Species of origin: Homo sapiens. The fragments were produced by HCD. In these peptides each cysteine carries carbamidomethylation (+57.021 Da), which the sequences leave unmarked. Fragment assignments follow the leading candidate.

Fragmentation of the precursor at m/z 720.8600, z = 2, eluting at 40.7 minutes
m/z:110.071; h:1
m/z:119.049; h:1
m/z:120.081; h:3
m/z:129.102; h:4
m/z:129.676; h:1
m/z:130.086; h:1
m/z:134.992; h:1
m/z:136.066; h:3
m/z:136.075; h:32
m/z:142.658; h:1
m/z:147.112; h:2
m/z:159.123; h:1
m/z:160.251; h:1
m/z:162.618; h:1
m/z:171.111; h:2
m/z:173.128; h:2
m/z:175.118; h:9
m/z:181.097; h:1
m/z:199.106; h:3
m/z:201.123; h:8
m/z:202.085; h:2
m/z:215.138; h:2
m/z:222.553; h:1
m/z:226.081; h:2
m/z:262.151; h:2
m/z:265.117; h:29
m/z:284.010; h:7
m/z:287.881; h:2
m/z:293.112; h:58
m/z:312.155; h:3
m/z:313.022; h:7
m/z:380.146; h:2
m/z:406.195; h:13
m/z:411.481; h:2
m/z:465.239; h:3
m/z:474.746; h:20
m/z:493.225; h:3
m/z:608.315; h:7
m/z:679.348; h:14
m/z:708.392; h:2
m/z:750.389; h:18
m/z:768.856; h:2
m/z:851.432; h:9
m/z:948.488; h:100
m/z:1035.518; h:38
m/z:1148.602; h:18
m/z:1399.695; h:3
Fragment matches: 175.118 y1 | 608.315 y5 | 679.348 y6 | 750.389 y7 | 851.432 y8 | 948.488 y9 | 474.746 y9(2+) | 1035.518 y10 | 1148.602 y11 | 293.112 b2 | 406.195 b3 | 493.225 b4 | 265.117 a2 | 171.111 internal PT-28 | 173.128 internal LS-28 | 181.097 internal PT-18 | 199.106 internal PT | 201.123 internal LS | 120.081 imm F | 136.075 imm Y
Assignment: YELSPTAAANFTR
P(correct): 0.99
Also possible: none
Formula: C64H97N17O21
Precursor mass error: +0.7 ppm
Explained intensity: 86%
Bonds covered: 8 of 12
Protein match: Proteasome subunit beta type-2 (PSMB2, P49721)
Residues: 73-85
Neutral mass: 1439.705 Da
Order not fixed by the main ion series: Y1-E2, A9-T12